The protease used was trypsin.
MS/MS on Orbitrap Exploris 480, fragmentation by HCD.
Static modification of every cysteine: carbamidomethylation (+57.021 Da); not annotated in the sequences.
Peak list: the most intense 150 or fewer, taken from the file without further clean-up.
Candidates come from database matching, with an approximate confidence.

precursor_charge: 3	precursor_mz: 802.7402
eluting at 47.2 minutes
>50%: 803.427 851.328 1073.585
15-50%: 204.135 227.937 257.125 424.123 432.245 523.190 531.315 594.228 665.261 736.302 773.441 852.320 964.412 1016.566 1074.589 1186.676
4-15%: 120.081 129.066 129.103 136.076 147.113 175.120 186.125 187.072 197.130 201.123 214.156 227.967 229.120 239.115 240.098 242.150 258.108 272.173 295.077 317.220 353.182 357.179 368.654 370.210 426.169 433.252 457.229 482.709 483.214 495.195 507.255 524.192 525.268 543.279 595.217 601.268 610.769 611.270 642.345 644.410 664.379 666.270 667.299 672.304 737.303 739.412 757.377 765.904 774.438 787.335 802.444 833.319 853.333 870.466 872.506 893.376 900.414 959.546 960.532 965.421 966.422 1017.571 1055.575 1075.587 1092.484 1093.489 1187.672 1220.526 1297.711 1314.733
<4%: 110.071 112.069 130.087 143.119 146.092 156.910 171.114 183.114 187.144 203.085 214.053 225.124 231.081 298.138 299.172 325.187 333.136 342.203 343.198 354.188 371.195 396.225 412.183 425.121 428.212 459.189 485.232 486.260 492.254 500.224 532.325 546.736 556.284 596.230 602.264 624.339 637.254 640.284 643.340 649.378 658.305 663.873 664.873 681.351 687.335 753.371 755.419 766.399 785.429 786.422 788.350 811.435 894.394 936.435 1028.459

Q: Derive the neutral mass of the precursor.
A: 2405.199 Da, the result of (m/z minus 1.00728) times 3.

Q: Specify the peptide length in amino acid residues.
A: The peptide has 23 residues.

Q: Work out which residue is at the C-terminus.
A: K = lysine.

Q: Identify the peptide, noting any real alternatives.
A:
- M[Oxidation]M[Oxidation]EVAAADIQQLGGSVELVDIGK (confident, 99%)

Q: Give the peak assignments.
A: 851.328 -> b8; 1073.585 -> y11; 1074.589 -> y11 13C; 432.245 -> y4; 665.261 -> b6; 523.190 -> b4; 594.228 -> b5; 964.412 -> b9; 736.302 -> b7; 1186.676 -> y12; 257.125 -> int(QQ); 1016.566 -> y10; 204.135 -> y2; 773.441 -> y7; 424.123 -> b3; 531.315 -> y5; 317.220 -> y3; 295.077 -> b2; 242.150 -> int(IQ); 644.410 -> y6; 959.546 -> y9; 201.123 -> int(EV-CO); 129.103 -> y1-H2O; 1187.672 -> y12 13C; 1092.484 -> b10; 1017.571 -> y10 13C; 1075.587 -> y11 13C2; 666.270 -> b6 13C; 872.506 -> y8; 524.192 -> b4 13C; 495.195 -> a4; 1314.733 -> y13; 965.421 -> b9 13C; 229.120 -> int(EV); 787.335 -> b8-CH4SO; 1297.711 -> y13-NH3; 186.125 -> y2-H2O; 187.072 -> int(AD); 258.108 -> int(AAD); 1093.489 -> b10 13C; 774.438 -> y7 13C; 147.113 -> y1; 737.303 -> b7 13C; 457.229 -> int(ELVD); 433.252 -> y4 13C; 672.304 -> b7-CH4SO; 966.422 -> b9 13C2; 601.268 -> b6-CH4SO; 357.179 -> int(DIQ); 370.210 -> int(IQQ); 1055.575 -> y11-H2O; 900.414 -> b9-CH4SO; 833.319 -> b8-H2O; 214.156 -> int(IQ-CO); 1220.526 -> b11; 130.087 -> y1-NH3; 428.212 -> int(ADIQ); 299.172 -> int(QLG); 755.419 -> y7-H2O; 459.189 -> b4-CH4SO; 342.203 -> int(VEL); 171.114 -> int(VA); 371.195 -> int(EVAA); 143.119 -> int(VA-CO); 231.081 -> b2-CH4SO

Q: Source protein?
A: Cytosolic non-specific dipeptidase (GW7_18554, G5BAR1, Heterocephalus glaber), residues 44 to 66; it is shared, with other genes numbering 1.